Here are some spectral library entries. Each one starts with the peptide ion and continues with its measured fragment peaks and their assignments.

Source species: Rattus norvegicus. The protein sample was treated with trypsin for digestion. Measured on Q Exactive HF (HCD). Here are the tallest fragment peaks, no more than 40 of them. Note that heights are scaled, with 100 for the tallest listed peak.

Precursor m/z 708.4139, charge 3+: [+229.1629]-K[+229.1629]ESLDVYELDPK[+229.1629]
1092.627 ; intensité 4
1031.617 ; intensité 6 [b5]
993.556 ; intensité 5 [y6]
988.049 ; intensité 4
983.562 ; intensité 6
830.482 ; intensité 6 [y5]
825.955 ; intensité 40 [b10^2]
825.455 ; intensité 4
768.439 ; intensité 8 [b9^2]
763.418 ; intensité 5
719.050 ; intensité 5
717.400 ; intensité 8
711.900 ; intensité 31 [b8^2]
702.433 ; intensité 4
701.443 ; intensité 7 [y4]
699.390 ; intensité 4
675.912 ; intensité 4
647.377 ; intensité 15 [b7^2]
618.328 ; intensité 5
600.332 ; intensité 4
588.358 ; intensité 11 [y3]
565.846 ; intensité 23 [b6^2]
561.358 ; intensité 11
516.312 ; intensité 55 [b5^2]
515.811 ; intensité 6
490.324 ; intensité 6
485.247 ; intensité 9
473.330 ; intensité 100 [y2]
472.328 ; intensité 5
376.276 ; intensité 15 [y1]
293.115 ; intensité 4 [internal YE]
248.182 ; intensité 4
243.109 ; intensité 6
237.168 ; intensité 5 [y2^2]
230.171 ; intensité 21 [tag ion]
175.120 ; intensité 4
156.077 ; intensité 7
136.076 ; intensité 5 [immonium Y]
120.081 ; intensité 4
110.072 ; intensité 19
Chance of being right: 0.99

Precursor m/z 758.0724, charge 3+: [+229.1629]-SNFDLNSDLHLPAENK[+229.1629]
1235.612 ; intensité 35 [b9]
1122.530 ; intensité 29 [b8]
1037.593 ; intensité 2 [y7]
920.464 ; intensité 3 [b6]
900.538 ; intensité 13 [y6]
891.446 ; intensité 2
806.426 ; intensité 6 [b5]
787.453 ; intensité 100 [y5]
786.449 ; intensité 5
770.433 ; intensité 3 [y5-17]
743.379 ; intensité 9 [b11^2]
729.383 ; intensité 3
709.354 ; intensité 3
693.341 ; intensité 11 [b4]
691.421 ; intensité 3
690.396 ; intensité 5 [y4]
689.472 ; intensité 2
686.840 ; intensité 32 [b10^2]
677.827 ; intensité 2 [b10-18^2]
672.843 ; intensité 9
663.835 ; intensité 2
656.444 ; intensité 4
655.925 ; intensité 4
619.360 ; intensité 6 [y3]
576.402 ; intensité 3
553.258 ; intensité 3
548.280 ; intensité 2
534.864 ; intensité 3
499.344 ; intensité 2
490.318 ; intensité 7 [y2]
463.309 ; intensité 4
403.716 ; intensité 2
394.230 ; intensité 4 [y5^2]
376.276 ; intensité 11 [y1]
364.235 ; intensité 4 [internal LHL]
343.253 ; intensité 2
251.151 ; intensité 9 [internal LH]
230.171 ; intensité 10 [tag ion]
223.156 ; intensité 6 [internal LH-28]
110.072 ; intensité 68 [immonium H]
Chance of being right: 0.99

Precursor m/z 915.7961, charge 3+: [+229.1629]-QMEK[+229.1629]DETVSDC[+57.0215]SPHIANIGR
1655.772 ; intensité 20 [y15]
1526.744 ; intensité 14 [y14]
1326.624 ; intensité 43 [y12]
1297.111 ; intensité 17
1294.620 ; intensité 63
1294.133 ; intensité 27
1286.124 ; intensité 22 [b19^2]
1239.598 ; intensité 15 [y11]
1194.588 ; intensité 18 [y19^2]
1124.564 ; intensité 65 [y10]
1108.541 ; intensité 17 [b15^2]
1064.546 ; intensité 14 [y17^2]
1052.001 ; intensité 25 [b14^2]
964.530 ; intensité 20 [y9]
934.947 ; intensité 32 [b12^2]
910.124 ; intensité 100 [precursor-17^3]
909.799 ; intensité 49 [precursor-18^3]
906.459 ; intensité 18
891.433 ; intensité 23 [b11^2]
877.503 ; intensité 56 [y8]
811.413 ; intensité 94 [b10^2]
753.891 ; intensité 19 [b9^2]
710.381 ; intensité 46 [b8^2]
696.389 ; intensité 15
660.849 ; intensité 44 [b7^2]
643.391 ; intensité 26 [y6]
610.323 ; intensité 44 [b6^2]
562.784 ; intensité 18 [y10^2]
545.802 ; intensité 98 [b5^2]
530.304 ; intensité 47 [y5]
459.267 ; intensité 14 [y4]
439.255 ; intensité 19 [y8^2]
358.228 ; intensité 22 [b1]
232.140 ; intensité 19 [y2]
230.171 ; intensité 39 [tag ion]
175.119 ; intensité 24 [y1]
101.863 ; intensité 15
101.826 ; intensité 37
101.789 ; intensité 62
101.752 ; intensité 45
Chance of being right: 0.99